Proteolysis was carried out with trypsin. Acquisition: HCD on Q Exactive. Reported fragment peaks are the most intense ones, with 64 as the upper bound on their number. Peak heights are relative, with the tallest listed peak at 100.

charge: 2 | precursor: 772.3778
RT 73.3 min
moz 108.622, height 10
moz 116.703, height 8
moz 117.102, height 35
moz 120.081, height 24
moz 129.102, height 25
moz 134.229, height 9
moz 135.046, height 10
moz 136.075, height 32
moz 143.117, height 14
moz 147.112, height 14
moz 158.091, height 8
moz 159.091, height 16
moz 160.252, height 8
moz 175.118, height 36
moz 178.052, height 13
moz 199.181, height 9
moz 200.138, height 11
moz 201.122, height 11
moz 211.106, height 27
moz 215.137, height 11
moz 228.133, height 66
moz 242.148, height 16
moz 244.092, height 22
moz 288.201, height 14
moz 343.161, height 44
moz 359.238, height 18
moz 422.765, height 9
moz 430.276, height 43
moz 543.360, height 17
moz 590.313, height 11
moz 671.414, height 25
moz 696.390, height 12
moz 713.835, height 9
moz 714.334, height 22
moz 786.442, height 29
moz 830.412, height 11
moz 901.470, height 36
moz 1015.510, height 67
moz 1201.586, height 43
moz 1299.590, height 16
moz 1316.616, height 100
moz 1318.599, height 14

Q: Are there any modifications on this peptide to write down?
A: The answer is no.

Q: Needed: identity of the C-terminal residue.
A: Residue: arginine (R).

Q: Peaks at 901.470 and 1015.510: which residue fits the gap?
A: Difference 114.040, in line with asparagine (N) (residue mass 114.043).

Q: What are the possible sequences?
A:
1) VQDWNDDQIAAIR, probability 99%

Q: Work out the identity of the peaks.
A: 158.091 -> y1-17 | 159.091 -> imm. W | 175.118 -> y1 | 200.138 -> a2 | 211.106 -> b2-17 | 228.133 -> b2 | 242.148 -> internal QI | 244.092 -> internal QD | 288.201 -> y2 | 343.161 -> b3 | 359.238 -> y3 | 430.276 -> y4 | 543.360 -> y5 | 671.414 -> y6 | 713.835 -> y12-18^2 | 714.334 -> y12-17^2 | 786.442 -> y7 | 901.470 -> y8 | 1015.510 -> y9 | 1201.586 -> y10 | 1299.590 -> y11-17 | 1316.616 -> y11